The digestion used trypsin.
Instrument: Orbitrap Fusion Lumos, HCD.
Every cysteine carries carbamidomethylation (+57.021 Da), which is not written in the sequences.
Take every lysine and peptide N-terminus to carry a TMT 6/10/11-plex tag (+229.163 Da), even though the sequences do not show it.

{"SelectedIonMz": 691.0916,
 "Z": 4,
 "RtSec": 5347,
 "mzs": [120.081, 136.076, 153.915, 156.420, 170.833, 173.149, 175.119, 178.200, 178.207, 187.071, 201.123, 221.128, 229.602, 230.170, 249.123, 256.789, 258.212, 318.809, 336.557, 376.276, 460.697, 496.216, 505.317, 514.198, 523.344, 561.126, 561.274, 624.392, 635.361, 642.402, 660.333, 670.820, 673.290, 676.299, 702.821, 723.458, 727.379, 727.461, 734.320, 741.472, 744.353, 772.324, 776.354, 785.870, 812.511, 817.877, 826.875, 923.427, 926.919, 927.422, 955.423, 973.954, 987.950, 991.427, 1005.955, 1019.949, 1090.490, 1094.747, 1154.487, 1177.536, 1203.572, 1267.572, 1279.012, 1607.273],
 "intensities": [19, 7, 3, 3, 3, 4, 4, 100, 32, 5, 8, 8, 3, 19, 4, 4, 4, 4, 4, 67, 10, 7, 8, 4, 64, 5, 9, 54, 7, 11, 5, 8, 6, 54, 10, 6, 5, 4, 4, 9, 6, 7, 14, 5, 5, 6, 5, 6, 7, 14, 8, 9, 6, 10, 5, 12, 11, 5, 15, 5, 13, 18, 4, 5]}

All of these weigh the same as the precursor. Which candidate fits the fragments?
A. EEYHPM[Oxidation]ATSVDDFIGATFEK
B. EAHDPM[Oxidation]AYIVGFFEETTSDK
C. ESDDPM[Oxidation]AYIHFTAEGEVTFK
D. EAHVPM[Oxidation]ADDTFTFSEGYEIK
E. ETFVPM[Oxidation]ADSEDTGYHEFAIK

Choice C (ESDDPM[Oxidation]AYIHFTAEGEVTFK). Matched fragment ions of the b and y series: 2 for A, 1 for B, 15 for C, 1 for D and 1 for E.

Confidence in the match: firm, 99%
Fragment matches: 120.081 = imm. F, 136.076 = imm. Y, 187.071 = internal EG, 201.123 = internal VT, 221.128 = internal FT-CO, 230.170 = whole tag, 249.123 = internal FT, 376.276 = y1, 523.344 = y2, 561.274 = b3, 624.392 = y3, 676.299 = b4, 702.821 = b10^2, 723.458 = y4, 776.354 = b11^2, 817.877 = b12-H2O^2, 826.875 = b12^2, 926.919 = b14^2, 927.422 = b7-CH4SO, 955.423 = b15^2, 991.427 = b7, 1019.949 = b16^2, 1090.490 = b8-CH4SO, 1154.487 = b8, 1203.572 = b9-CH4SO, 1267.572 = b9